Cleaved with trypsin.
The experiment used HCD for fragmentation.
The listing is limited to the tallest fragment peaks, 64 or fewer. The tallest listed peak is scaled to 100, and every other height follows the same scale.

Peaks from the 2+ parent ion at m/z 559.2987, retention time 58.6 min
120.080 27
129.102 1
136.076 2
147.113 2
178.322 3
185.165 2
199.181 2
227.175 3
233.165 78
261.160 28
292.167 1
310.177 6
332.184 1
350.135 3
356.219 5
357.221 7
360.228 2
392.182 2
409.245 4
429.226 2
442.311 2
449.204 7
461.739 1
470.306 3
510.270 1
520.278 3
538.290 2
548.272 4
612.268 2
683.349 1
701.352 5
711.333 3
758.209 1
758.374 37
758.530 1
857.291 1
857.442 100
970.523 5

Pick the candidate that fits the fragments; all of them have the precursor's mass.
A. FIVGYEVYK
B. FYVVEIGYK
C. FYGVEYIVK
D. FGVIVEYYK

A, FIVGYEVYK. The b and y ions that match come to 11 for A, 3 for B, 2 for C and 4 for D.

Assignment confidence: near certain, 99%
Peaks accounted for:
857.442	y_7
233.165	a_2
758.374	y_6
261.160	b_2
120.080	immonium F
449.204	internal VGYE
310.177	y_2
701.352	y_5
970.523	y_8
409.245	y_3
350.135	internal GYE
520.278	y_4-H2O
429.226	y_7++
538.290	y_4
147.113	y_1
136.076	immonium Y
360.228	b_3
392.182	internal YEV
129.102	y_1-H2O
292.167	y_2-H2O